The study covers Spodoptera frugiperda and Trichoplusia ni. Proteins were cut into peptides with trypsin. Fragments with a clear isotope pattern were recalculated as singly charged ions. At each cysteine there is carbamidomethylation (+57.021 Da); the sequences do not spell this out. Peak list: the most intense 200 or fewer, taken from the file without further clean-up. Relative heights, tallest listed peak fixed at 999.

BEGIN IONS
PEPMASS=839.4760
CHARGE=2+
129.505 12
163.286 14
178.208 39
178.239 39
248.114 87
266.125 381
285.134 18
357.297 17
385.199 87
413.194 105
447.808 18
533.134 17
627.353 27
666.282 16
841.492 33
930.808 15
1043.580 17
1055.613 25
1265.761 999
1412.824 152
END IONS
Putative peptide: GAHFPLTLTLGPGGALR (confidence 0.90)
Elemental formula: C77H124N22O20
Calculated monoisotopic mass: 1676.9362 Da
Error: +0.7 ppm
Explained intensity: 90%
Bond coverage: 5 of 16
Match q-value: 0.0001
Protein match: Probable malonyl-CoA-acyl carrier protein transacylase, mitochondrial (LOC113500975, A0A7E5WAP3)
Protein positions: 358-374
Taxon: Trichoplusia ni
Measured neutral mass: 1676.937 Da
Annotation: 248.114 is b3-18, 266.125 is b3, 285.134 is int. HF, 385.199 is a4, 413.194 is b4, 627.353 is y7, 841.492 is y9, 1055.613 is y11, 1265.761 is y13, 1412.824 is y14